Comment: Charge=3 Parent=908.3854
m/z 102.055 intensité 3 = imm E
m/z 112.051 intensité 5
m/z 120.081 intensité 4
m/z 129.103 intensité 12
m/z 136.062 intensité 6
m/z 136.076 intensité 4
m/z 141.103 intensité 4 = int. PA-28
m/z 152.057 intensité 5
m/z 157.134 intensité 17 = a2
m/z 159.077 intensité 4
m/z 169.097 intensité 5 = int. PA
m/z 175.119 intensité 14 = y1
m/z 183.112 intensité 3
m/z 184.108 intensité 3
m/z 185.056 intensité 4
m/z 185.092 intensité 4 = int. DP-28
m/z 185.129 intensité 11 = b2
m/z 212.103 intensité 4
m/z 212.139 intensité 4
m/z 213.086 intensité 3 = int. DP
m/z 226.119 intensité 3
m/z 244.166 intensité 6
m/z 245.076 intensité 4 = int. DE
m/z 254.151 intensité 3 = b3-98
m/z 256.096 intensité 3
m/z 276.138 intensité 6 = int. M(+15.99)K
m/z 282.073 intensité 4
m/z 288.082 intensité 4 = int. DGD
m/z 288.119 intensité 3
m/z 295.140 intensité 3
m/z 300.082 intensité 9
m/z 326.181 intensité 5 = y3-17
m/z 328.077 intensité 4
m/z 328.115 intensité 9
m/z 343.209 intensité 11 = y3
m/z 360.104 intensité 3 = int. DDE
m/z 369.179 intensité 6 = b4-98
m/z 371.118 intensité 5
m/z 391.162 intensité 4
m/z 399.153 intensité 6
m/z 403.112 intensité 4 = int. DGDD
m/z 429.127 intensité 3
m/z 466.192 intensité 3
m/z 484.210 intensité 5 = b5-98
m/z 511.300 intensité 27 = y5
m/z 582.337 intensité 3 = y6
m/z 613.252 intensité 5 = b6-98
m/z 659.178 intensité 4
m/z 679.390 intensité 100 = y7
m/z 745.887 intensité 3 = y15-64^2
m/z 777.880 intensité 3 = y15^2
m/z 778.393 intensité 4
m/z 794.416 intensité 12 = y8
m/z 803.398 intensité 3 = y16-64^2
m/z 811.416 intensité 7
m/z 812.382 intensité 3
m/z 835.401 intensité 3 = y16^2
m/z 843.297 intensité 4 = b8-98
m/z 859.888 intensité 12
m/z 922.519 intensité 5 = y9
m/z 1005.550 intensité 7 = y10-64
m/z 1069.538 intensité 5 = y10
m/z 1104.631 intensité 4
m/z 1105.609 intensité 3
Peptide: LAS(+79.97)DDEDDLDGDDVVM(+15.99)KDPAPAPAR (high)
PTMs: phosphorylation on S3 and oxidation on M16
Intensity explained: 65%
Bond coverage: 11 of 24
Protein: DNA topoisomerase 2 (NCU06338, V5IMJ3)
Organism: Neurospora crassa
Residues the ladder does not order: L1-A2, S3-L9, G11-V15, P21-A22, P23-A24

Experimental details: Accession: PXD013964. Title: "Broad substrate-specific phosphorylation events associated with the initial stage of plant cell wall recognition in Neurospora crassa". The sample is from Neurospora crassa. Sample conditions: strain: FGSC 2489; genotype: wild type; medium: Vogel's salts, pre-grown on 2% sucrose; treatment: glucomannodextrins; dose: 2 mM; time: 2 minute; extract: IMAC phosphopeptide enrichment. Digest: trypsin. The data come from Q Exactive.